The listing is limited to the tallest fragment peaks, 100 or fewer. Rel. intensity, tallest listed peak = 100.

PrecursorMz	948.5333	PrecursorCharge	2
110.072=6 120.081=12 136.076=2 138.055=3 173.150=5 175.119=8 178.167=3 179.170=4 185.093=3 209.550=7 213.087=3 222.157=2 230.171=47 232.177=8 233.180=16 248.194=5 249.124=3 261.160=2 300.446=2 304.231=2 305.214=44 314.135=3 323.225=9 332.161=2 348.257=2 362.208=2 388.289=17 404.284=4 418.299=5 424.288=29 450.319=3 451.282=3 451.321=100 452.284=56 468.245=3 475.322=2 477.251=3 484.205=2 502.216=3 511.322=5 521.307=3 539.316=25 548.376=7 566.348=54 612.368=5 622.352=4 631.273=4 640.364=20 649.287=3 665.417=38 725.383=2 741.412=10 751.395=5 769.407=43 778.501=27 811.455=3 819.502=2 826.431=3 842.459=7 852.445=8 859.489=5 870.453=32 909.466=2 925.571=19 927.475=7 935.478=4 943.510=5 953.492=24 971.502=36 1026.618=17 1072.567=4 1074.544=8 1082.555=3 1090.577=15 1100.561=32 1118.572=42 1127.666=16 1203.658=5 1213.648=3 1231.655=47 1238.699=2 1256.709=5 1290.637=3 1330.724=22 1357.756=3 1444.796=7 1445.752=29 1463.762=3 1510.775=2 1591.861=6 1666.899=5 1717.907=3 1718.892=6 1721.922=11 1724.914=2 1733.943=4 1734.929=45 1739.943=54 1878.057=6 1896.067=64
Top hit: [TMTpro]-FSTETTFLVDK[TMTpro] - 0.99
Monoisotopic mass: 1895.0537 Da
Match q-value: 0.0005
Residues the ladder does not order: none
Peaks accounted for: [(120.08, "imm F"), (249.12, "TF internal"), (261.16, "FL internal"), (305.21, "cleaved tag"), (362.21, "TFL internal"), (424.29, "a1"), (451.32, "y1"), (452.28, "b1"), (511.32, "a2"), (521.31, "b2-H2O"), (539.32, "b2"), (566.35, "y2"), (612.37, "a3"), (622.35, "b3-H2O"), (640.36, "b3"), (665.42, "y3"), (741.41, "a4"), (751.40, "b4-H2O"), (769.41, "b4"), (778.50, "y4"), (842.46, "a5"), (852.45, "b5-H2O"), (870.45, "b5"), (925.57, "y5"), (943.51, "a6"), (953.49, "b6-H2O"), (971.50, "b6"), (1026.62, "y6"), (1090.58, "a7"), (1100.56, "b7-H2O"), (1118.57, "b7"), (1127.67, "y7"), (1203.66, "a8"), (1213.65, "b8-H2O"), (1231.66, "b8"), (1238.70, "y8-H2O"), (1256.71, "y8"), (1330.72, "b9"), (1357.76, "y9"), (1444.80, "y10"), (1445.75, "b10"), (1896.07, "p")]

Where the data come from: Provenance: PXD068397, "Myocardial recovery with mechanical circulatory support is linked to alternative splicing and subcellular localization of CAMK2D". Organism(s): Homo sapiens. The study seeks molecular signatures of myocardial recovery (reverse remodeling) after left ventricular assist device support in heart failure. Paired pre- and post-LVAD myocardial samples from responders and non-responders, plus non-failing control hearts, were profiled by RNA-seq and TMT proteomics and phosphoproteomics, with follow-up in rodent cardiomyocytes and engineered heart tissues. The enzyme used for digestion was trypsin. Data acquired on Q Exactive HF-X. Multiply charged fragments may be listed at their singly charged m/z, since the data were charge-deconvoluted.